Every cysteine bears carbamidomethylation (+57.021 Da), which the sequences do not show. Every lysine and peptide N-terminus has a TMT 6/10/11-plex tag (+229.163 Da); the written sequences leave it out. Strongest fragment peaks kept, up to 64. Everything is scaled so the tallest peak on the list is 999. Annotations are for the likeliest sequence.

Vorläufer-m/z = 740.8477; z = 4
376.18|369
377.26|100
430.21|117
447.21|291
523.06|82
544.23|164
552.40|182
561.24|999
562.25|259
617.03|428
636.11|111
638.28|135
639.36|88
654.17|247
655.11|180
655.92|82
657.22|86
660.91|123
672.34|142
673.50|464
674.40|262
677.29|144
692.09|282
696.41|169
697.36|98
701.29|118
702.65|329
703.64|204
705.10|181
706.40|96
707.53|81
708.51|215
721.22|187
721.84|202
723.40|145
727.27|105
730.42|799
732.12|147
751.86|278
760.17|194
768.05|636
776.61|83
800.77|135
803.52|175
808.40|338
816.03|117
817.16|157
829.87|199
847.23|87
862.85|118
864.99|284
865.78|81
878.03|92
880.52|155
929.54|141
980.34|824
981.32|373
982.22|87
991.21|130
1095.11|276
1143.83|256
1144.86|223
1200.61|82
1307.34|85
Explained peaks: y1+ +K = 376.18 | y2+ +A = 447.21 | y3+ +N = 561.24 | y4+ +I = 674.40 | y8++ = 552.40 | y9++ +E = 617.03 | y10++ +L = 673.50 | y15++ = 991.21 | b6+ = 980.34 | b10++ = 751.86 | b11++ +L = 808.40 | b12++ +L = 864.99 | b13++ +E = 929.54 | b17++ = 1143.83 | b18++ +I = 1200.61 | y3-NH3+ = 544.23 | b10-H3PO4++ = 702.65 | b12-H3PO4++ = 816.03 | b13-H3PO4++ = 880.52 | b17-H3PO4++ = 1095.11 | y1+ 13C = 377.26 | y3+ 13C = 562.25 | b6+ 13C = 981.32
Ranking:
1) VEEDDYPS[Phospho]EELLEDENAINAK	confident, 99%
Modified residues: phosphorylation on S8
Elemental formula: C118[13C]8H197N26[15N]2O51P
Precursor mass error: -0.4 ppm
Backbone bonds with an ion: 9 of 20
Organism: Homo sapiens

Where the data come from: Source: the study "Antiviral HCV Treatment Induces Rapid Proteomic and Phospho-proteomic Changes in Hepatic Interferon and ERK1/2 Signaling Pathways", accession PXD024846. Sample from Homo sapiens. The sample: material: liver biopsy; clinical group: chronic hepatitis C virus infection; treatment: before and after direct-acting antiviral therapy mixed in TMT plex. Analysis was carried out on Orbitrap Fusion. Low-resolution MS/MS; allow 0.5 m/z on fragment masses.